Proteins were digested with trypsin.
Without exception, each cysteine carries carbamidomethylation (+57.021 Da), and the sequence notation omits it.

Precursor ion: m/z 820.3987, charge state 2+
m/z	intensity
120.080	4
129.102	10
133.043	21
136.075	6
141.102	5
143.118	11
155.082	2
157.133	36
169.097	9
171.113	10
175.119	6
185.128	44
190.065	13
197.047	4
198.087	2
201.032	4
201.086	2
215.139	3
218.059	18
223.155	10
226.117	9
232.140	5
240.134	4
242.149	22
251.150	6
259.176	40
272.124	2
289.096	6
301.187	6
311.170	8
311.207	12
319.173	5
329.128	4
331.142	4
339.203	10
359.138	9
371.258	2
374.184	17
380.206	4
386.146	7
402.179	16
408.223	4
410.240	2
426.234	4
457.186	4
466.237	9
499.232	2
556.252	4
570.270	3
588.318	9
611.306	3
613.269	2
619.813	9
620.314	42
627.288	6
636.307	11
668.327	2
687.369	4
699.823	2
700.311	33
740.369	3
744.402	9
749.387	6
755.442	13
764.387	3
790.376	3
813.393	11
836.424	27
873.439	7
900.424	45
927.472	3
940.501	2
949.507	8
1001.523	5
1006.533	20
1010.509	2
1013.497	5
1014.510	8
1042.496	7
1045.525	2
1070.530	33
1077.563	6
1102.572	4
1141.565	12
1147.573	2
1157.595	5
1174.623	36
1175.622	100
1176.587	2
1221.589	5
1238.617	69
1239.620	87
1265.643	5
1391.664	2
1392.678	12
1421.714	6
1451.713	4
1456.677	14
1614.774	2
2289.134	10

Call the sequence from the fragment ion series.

At charge 2+, a precursor m/z of 820.3987 gives a neutral mass of 1638.783 Da.

The y-ion series, read from the C-terminus, with a start of 19.018 (water plus a proton):
y1 175.119: +156.101 = R
y2 232.140: +57.021 = G
y3 319.173: +87.033 = S
y4 466.237: +147.064 = F
y5 613.269: +147.032 = M(+15.99)
y6 700.311: +87.042 = S
y7 813.393: +113.082 = L/I
y8 900.424: +87.031 = S
y9 1013.497: +113.073 = L/I
y10 1070.530: +57.033 = G
y11 1141.565: +71.035 = A
y12 1238.617: +97.052 = P
From the last y ion to the whole peptide (MH+): 401.17 = a gap (residues unknown)

The b ions, taken from the N-terminus, build up from a proton (1.007):
b2 185.128: +184.121 = a gap consistent with A + L/I
b3 242.149: +57.021 = G
b4 402.179: +160.030 = C(+57.02)
b5 499.232: +97.053 = P
b6 570.270: +71.038 = A
b7 627.288: +57.018 = G
b8 740.369: +113.081 = L/I
b10 940.501: +200.132 = a gap consistent with L/I + S, or T + V

These steps get as far as (184.121 Da)GCPAGLSLSM[+15.9949]FSGR, leaving the gaps open. L is written for L/I.

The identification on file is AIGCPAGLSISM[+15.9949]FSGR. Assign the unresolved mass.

AI accounts for the 184.121 gap (calc. 184.121).
Its calculated mass is 1638.786 Da, and the precursor gives 1638.783.

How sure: 99%
Interpreted peaks: 175.119 [y1], 232.140 [y2], 319.173 [y3], 466.237 [y4], 613.269 [y5], 700.311 [y6], 813.393 [y7], 900.424 [y8], 1013.497 [y9], 1070.530 [y10], 1141.565 [y11], 1238.617 [y12], 619.813 [y12 2+], 699.823 [y13 2+], 185.128 [b2], 242.149 [b3], 402.179 [b4], 499.232 [b5], 570.270 [b6], 627.288 [b7], 740.369 [b8], 940.501 [b10], 636.307 [y6-CH4SO], 749.387 [y7-CH4SO], 836.424 [y8-CH4SO], 949.507 [y9-CH4SO], 1006.533 [y10-CH4SO], 1077.563 [y11-CH4SO], 1174.623 [y12-CH4SO], 1221.589 [y12-NH3], 611.306 [y12-NH3 2+], 1391.664 [y14-CH4SO], 157.133 [a2], 374.184 [a4], 226.117 [int(PAG)], 329.128 [int(CPA)], 331.142 [int(IGC)], 339.203 [int(PAGL)], 386.146 [int(GCPA)], 426.234 [int(PAGLS)], 120.080 [immonium F], 133.043 [immonium C(cam)], 1239.620 [y12 iso1]